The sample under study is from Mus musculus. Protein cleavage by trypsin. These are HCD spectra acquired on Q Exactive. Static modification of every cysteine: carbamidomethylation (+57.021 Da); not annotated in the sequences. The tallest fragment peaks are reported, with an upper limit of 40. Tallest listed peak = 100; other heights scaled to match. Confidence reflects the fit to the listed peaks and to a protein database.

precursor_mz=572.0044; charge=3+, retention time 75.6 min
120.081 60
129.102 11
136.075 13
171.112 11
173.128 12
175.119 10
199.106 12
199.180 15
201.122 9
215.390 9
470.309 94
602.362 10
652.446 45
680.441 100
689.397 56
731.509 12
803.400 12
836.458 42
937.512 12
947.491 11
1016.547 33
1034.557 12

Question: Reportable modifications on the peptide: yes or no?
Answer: No.

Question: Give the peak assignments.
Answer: y1 at 175.119 | y5 at 602.362 | y6 at 689.397 | y7 at 836.458 | y8 at 937.512 | y9 at 1034.557 | b4 at 470.309 | b6 at 680.441 | y9-H2O at 1016.547 | a6 at 652.446 | int(PT-CO) at 171.112 | int(IS-CO) at 173.128 | int(PT) at 199.106 | int(IS) at 201.122 | Imm-F at 120.081

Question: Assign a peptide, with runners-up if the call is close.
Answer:
1) RISLPLPTFSSLNLR | firm

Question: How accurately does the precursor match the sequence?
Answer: The error is -1.4 ppm relative to the theoretical m/z of 572.0052.